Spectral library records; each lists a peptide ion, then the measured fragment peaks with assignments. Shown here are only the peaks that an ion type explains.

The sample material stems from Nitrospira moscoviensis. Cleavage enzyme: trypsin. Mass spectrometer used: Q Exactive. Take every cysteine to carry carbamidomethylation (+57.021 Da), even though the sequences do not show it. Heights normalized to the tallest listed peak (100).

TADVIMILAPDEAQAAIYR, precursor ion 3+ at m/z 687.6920
145.097	33	a2
173.091	29	b2
175.118	57	y1
185.091	25	internal-PD-CO
213.086	44	internal-PD
213.159	19	internal-VI
217.136	28	internal-IM-CO
245.130	32	internal-IM
288.117	52	b3
328.185	19	internal-DVI
338.179	32	y2
342.128	31	internal-PDE
387.186	42	b4
413.165	25	internal-APDE
451.266	21	y3
500.271	19	b5
522.304	38	y4
567.283	34	y10++
593.338	69	y5
631.308	36	b6
721.396	44	y6
792.435	40	y7
921.473	50	y8
1036.504	37	y9
1133.553	100	y10
1204.593	22	y11
Confidence: 0.99

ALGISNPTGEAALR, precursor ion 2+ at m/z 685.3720
143.117	33	internal-LG-CO
157.133	36	a2
171.112	15	internal-LG
175.118	37	y1
185.128	35	b2
242.149	55	b3
258.144	8	internal-GIS
407.723	17	y8++
430.276	15	y4
616.341	13	y6
717.386	11	y7
814.437	100	y8
928.480	24	y9
1015.512	62	y10
1185.617	13	y12
Confidence: 0.99

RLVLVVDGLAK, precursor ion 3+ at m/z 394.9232
84.081	22	K-NH3 immonium
86.097	100	L/I immonium
129.102	13	y1-H2O
130.086	5	y1-NH3
147.112	7	y1
218.149	11	y2
286.138	6	internal-DGL
341.264	6	a3
369.258	18	b3
388.254	10	y4
454.346	13	a4
482.343	27	b4
503.278	12	y5
553.414	7	a5
581.408	15	b5
602.345	7	y6
Confidence: 0.99

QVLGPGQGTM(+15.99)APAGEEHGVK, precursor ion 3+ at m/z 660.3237
141.101	12	internal-AP-CO
147.112	10	y1
155.081	11	internal-GP
169.097	11	internal-AP
200.139	67	a2
210.123	18	b2-H2O
228.133	32	b2
283.138	15	internal-PGQ
303.202	17	y3
323.207	11	b3-H2O
324.189	20	b3-NH3
340.159	14	internal-GPGQ
341.218	11	b3
380.228	9	b4-H2O
423.198	9	internal-EHGV
440.259	30	y4
462.230	38	y9++
569.306	12	y5
621.263	11	internal-PAGEEH
719.380	10	b8-H2O
755.366	33	y7
791.370	10	y16++
826.403	31	y8
905.449	9	y9-H2O
923.451	100	y9
994.493	26	y10
Confidence: 0.99

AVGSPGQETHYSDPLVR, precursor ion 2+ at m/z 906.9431
143.117	10	a2
145.060	3	internal-GS
155.081	2	internal-PG
171.112	10	b2
175.118	16	y1
228.133	6	b3
257.159	3	y2-NH3
274.187	3	y2
283.139	10	internal-PGQ
297.155	3	b4-H2O
315.165	4	b4
412.181	6	internal-PGQE
467.296	3	y4-NH3
484.322	100	y4
650.290	3	internal-PGQETH
686.382	6	y6
701.343	4	y12++
740.860	3	y13-H2O++
741.362	6	y13-NH3++
749.865	22	y13++
821.891	4	y15++
849.439	10	y7
986.499	13	y8
1087.554	8	y9
1216.589	6	y10
1311.554	3	b13-H2O
1329.566	6	b13
1401.689	3	y12
1498.729	8	y13
Confidence: 0.99

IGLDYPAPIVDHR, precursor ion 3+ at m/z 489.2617
110.071	27	H immonium
136.075	65	Y immonium
141.102	17	internal-PA-CO
143.117	21	a2
169.097	16	internal-PA
171.112	24	b2
175.118	55	y1
261.123	10	internal-YP
286.139	31	internal-GLD
312.176	100	y2
368.705	30	y6++
449.201	11	internal-GLDY
526.268	26	y4
534.288	9	y9++
736.402	47	y6
807.435	9	y7
904.497	26	y8
Confidence: 0.99